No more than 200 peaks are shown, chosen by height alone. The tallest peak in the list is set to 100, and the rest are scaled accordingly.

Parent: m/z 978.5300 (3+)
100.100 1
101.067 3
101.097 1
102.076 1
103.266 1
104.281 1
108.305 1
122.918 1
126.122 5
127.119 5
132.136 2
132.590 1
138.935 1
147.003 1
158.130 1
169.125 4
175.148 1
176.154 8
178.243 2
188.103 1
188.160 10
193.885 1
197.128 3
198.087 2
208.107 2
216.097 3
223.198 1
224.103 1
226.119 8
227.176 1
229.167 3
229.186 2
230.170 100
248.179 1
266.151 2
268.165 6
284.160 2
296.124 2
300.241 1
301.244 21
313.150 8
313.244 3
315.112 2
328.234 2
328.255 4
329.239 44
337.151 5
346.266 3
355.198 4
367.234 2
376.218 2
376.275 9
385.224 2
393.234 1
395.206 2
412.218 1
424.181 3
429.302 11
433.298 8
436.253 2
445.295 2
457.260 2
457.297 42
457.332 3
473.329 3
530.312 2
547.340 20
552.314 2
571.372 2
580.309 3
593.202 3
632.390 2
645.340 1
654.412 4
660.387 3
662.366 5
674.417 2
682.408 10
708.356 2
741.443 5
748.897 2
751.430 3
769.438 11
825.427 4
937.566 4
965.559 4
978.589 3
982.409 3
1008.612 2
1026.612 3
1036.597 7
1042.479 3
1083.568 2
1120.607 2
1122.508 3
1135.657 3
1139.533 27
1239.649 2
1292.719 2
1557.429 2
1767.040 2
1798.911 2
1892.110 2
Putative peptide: [TMT6plex]-VQPQSPVAVSQSK[TMT6plex]PGC[Carbamidomethyl]YDNGK[TMT6plex]
Probability: 0.99
Modifications: a TMT 6/10/11-plex tag on the N-terminus, a TMT 6/10/11-plex tag on K13, carbamidomethylation on C16 and a TMT 6/10/11-plex tag on K21 | Elemental formula: C119[13C]12H212N31[15N]3O39S | Calculated mass: 2932.5685 Da | Bond coverage: 15 of 20 | Organism: Homo sapiens | Observed mass: 2932.568 Da | Cleavage: one end was not made by the enzyme
Identified fragments: 126.12 tag reporter, 127.12 tag reporter, 188.10 internal QS-CO, 197.13 internal PV, 198.09 internal QS-H2O, 216.10 internal QS, 226.12 internal QP, 230.17 whole tag, 266.15 internal SPV-H2O, 268.17 internal PVA, 284.16 internal SPV, 301.24 a1+, 313.15 internal PQS, 315.11 internal PGC[Carbamidomethyl], 329.24 b1+, 355.20 internal SPVA, 367.23 internal PVAV, 376.28 y1+, 412.22 internal QSPV, 429.30 a2+, 433.30 y2+, 445.30 internal SK[TMT6plex], 457.30 b2+, 530.31 y3-NH3+, 547.34 y3+, 580.31 internal PQSPVA, 593.20 internal PGC[Carbamidomethyl]YD, 645.34 y4-NH3+, 654.41 a4+, 660.39 internal SQSK[TMT6plex], 662.37 y4+, 682.41 b4+, 741.44 a5+, 748.90 y9++, 751.43 b5-H2O+, 769.44 b5+, 825.43 y5+, 937.57 a7+, 965.56 b7+, 1036.60 b8+, 1042.48 y7+, 1122.51 y8-NH3+, 1135.66 b9+, 1139.53 y8+, 1798.91 y12+, 1892.11 b14+

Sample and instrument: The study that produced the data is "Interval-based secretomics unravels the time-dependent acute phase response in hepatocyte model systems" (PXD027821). Material from Homo sapiens was analysed. Recorded for this sample: material: secretome (cell culture supernatant). Proteolytic enzyme: trypsin. MS/MS acquired on Q Exactive.